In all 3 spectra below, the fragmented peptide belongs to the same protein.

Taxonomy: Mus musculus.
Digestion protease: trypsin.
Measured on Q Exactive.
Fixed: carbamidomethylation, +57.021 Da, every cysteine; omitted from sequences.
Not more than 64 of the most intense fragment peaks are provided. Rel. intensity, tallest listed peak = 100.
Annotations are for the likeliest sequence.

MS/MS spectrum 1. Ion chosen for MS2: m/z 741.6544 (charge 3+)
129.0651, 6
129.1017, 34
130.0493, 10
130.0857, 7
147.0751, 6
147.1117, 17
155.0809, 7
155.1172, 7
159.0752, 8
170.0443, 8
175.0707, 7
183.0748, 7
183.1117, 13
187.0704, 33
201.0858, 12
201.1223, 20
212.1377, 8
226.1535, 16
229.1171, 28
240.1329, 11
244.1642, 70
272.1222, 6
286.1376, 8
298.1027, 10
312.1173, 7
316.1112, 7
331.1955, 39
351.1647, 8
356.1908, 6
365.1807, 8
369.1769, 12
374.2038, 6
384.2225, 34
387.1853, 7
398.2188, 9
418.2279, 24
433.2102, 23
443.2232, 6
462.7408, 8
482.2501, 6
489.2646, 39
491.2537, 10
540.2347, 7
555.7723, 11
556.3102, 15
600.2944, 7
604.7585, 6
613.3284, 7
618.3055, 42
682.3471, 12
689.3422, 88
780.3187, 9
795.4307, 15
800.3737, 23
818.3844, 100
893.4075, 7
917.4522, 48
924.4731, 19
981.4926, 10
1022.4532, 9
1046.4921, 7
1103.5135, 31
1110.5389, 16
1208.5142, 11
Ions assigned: 129.1017 is y1-H2O, 130.0857 is y1-NH3, 147.0751 is a2, 147.1117 is y1, 159.0752 is internal AS, 175.0707 is b2, 183.0748 is internal EA-H2O, 187.0704 is internal EG, 201.0858 is internal EA, 201.1223 is internal EV-CO, 226.1535 is y2-H2O, 229.1171 is internal EV, 244.1642 is y2, 272.1222 is internal AEA, 286.1376 is b3-NH3, 298.1027 is internal EGE-H2O, 316.1112 is internal EGE, 331.1955 is y3, 356.1908 is b4-H2O, 374.2038 is b4, 418.2279 is y4, 443.2232 is b5-H3PO4, 489.2646 is y5, 540.2347 is b11-H3PO4 2+, 556.3102 is b6-H3PO4, 600.2944 is y6-H2O, 604.7585 is b12-H3PO4 2+, 613.3284 is b7-H3PO4, 618.3055 is y6, 689.3422 is y7, 780.3187 is b8-H3PO4, 800.3737 is y8-H2O, 818.3844 is y8, 893.4075 is b9-H3PO4, 917.4522 is y9, 1022.4532 is b10-H3PO4, 1046.4921 is y10, 1103.5135 is y11, 1208.5142 is b12-H3PO4
Possible sequences:
* SSKAS(+79.97)LGS(+79.97)LEGEVEAEASSPK, 0.95

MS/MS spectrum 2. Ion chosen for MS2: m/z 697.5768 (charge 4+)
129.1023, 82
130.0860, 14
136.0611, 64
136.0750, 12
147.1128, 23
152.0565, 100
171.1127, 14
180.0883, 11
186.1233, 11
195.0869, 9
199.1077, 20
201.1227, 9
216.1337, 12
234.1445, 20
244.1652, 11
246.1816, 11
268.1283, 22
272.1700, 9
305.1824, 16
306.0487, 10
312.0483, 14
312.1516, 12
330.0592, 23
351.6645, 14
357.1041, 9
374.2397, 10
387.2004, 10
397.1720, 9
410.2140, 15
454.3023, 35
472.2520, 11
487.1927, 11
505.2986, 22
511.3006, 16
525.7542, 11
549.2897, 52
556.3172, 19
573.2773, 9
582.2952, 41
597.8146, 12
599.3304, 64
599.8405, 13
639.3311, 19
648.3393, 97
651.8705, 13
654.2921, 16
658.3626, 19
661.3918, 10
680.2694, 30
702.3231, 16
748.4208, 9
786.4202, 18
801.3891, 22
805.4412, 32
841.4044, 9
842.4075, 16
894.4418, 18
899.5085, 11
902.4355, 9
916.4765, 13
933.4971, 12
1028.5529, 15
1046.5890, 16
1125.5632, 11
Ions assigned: 129.1023 is y1-H2O, 130.0860 is y1-NH3, 136.0750 is imm Y, 147.1128 is y1, 199.1077 is b2-NH3, 201.1227 is y4-NH3 2+, 216.1337 is b2, 234.1445 is y2, 305.1824 is y3, 351.6645 is b6 2+, 410.2140 is b4, 487.1927 is internal GHYE, 505.2986 is y5, 573.2773 is b5, 651.8705 is y14 2+, 661.3918 is y7, 702.3231 is b6, 748.4208 is y8, 801.3891 is b7, 805.4412 is y9, 894.4418 is y19-H3PO4 2+, 902.4355 is b8, 916.4765 is y10-NH3, 933.4971 is y10, 1046.5890 is y11
Possible sequences:
* SKGHYEVTGS(+79.97)DDEAGKLQGSGVSLASK, 0.98

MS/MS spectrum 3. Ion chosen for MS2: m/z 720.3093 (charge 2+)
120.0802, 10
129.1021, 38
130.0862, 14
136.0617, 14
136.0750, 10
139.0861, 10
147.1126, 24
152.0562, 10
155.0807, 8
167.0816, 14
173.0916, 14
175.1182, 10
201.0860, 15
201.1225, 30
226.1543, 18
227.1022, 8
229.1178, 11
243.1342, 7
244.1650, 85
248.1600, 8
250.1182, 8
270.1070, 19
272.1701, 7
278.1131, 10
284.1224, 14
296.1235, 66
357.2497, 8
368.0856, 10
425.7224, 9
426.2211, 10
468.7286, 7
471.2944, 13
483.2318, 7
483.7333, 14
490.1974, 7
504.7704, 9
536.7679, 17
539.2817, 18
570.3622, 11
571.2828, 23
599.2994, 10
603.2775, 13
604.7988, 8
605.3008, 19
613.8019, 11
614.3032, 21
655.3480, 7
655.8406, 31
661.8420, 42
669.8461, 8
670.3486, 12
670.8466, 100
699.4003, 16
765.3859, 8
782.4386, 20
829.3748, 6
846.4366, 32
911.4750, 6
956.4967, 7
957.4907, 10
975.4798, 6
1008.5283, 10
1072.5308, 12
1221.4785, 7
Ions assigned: 129.1021 is y1-H2O, 130.0862 is y1-NH3, 147.1126 is y1, 173.0916 is a2, 201.0860 is b2, 226.1543 is y2-H2O, 244.1650 is y2, 270.1070 is b3-H3PO4, 357.2497 is y3, 368.0856 is b3, 471.2944 is y4, 490.1974 is internal M(+15.99)EVN, 504.7704 is y9-CH4SO 2+, 536.7679 is y9 2+, 570.3622 is y5, 571.2828 is y10-H3PO4 2+, 699.4003 is y6, 782.4386 is y7-CH4SO, 846.4366 is y7, 911.4750 is y8-CH4SO, 975.4798 is y8, 1008.5283 is y9-CH4SO, 1072.5308 is y9
Possible sequences:
* AES(+79.97)PEM(+15.99)EVNLPK, 0.99

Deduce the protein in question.
AHNAK nucleoprotein (Ahnak, E9Q616).